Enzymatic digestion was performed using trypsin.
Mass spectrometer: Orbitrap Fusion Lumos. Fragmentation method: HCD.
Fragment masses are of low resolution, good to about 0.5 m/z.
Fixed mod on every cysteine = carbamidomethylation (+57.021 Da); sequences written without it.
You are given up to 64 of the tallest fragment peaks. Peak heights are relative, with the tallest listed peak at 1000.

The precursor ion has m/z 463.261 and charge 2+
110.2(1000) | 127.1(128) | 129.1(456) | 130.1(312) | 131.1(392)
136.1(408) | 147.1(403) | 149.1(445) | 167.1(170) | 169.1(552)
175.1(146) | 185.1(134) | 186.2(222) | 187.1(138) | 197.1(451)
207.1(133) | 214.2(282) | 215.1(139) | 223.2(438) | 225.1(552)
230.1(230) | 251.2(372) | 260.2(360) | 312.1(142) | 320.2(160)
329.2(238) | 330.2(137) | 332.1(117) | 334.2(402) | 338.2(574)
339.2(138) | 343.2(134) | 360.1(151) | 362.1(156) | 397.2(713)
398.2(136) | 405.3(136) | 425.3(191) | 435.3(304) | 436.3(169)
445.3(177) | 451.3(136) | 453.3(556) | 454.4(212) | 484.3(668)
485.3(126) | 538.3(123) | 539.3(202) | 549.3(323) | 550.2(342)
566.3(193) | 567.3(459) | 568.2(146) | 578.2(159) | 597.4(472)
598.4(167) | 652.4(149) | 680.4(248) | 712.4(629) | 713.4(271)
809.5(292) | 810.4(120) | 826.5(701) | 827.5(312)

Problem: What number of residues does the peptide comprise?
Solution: 8 residues in total.

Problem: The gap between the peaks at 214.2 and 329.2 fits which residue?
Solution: A difference of 115.0 is observed; it matches aspartate (D), residue mass 115.0.

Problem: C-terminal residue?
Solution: Lysine, i.e. K.

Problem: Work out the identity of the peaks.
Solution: 147.1 is y1, 260.2 is y2, 397.2 is y3, 484.3 is y4, 597.4 is y5, 712.4 is y6, 826.5 is y7, 214.2 is b2, 329.2 is b3, 129.1 is y1-H2O, 197.1 is b2-NH3, 312.1 is b3-NH3, 425.3 is b4-NH3, 186.2 is a2, 110.2 is imm(H), 398.2 is y3 isotope, 485.3 is y4 isotope, 598.4 is y5 isotope, 713.4 is y6 isotope, 827.5 is y7 isotope

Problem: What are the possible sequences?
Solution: VNDLSHIK
Certainty: 99%

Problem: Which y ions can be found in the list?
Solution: y1, y2, y3, y4, y5, y6 and y7.